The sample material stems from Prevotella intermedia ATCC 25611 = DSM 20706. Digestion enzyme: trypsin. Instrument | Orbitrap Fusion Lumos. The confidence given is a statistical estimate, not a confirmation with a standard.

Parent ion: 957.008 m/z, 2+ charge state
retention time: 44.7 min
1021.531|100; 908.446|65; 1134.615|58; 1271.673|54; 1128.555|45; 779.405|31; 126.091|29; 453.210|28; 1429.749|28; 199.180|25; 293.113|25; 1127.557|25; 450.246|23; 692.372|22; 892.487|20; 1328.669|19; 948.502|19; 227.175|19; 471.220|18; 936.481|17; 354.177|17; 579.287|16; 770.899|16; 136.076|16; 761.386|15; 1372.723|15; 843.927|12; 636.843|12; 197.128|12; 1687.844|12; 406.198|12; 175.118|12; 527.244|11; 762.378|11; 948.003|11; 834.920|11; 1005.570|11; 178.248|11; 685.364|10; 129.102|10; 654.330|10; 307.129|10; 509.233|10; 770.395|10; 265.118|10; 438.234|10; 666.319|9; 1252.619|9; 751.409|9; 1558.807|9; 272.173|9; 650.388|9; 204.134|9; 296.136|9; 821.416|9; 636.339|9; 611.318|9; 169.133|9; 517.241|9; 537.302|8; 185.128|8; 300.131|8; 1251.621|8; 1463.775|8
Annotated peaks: y1 at 175.118; a2 at 199.180; b2 at 227.175; internal-GTH at 296.136; b8-NH3++ at 438.234; y4 at 450.246; y5 at 579.287; y11++ at 636.339; y11++ M+1 at 636.843; y6 at 692.372; a7 at 751.409; b7-H2O at 761.386; b7-NH3 at 762.378; y14-H2O++ at 770.395; y14-NH3++ at 770.899; b7 at 779.405; y7 at 821.416; y15-H2O++ at 834.920; y15++ at 843.927; b8 at 892.487; y8 at 908.446; precursor-H2O++ at 948.003; precursor-NH3++ at 948.502; b9 at 1005.570; y9 at 1021.531; y10 at 1134.615; y11 at 1271.673; y12 at 1372.723; y13 at 1429.749; b13 at 1463.775
Sequence: LIEQGTHIISEIEFAGR, probability 99%
Chemical formula: C85H137N23O27
Explained intensity: 59%
Bond coverage: 12 of 16
Protein match: UDP-N-acetylmuramoylalanine--D-glutamate ligase (murD, A0A1P8JI15)
Measured neutral mass: 1912.001 Da
Order taken from the database: E3-Q4, F14-G16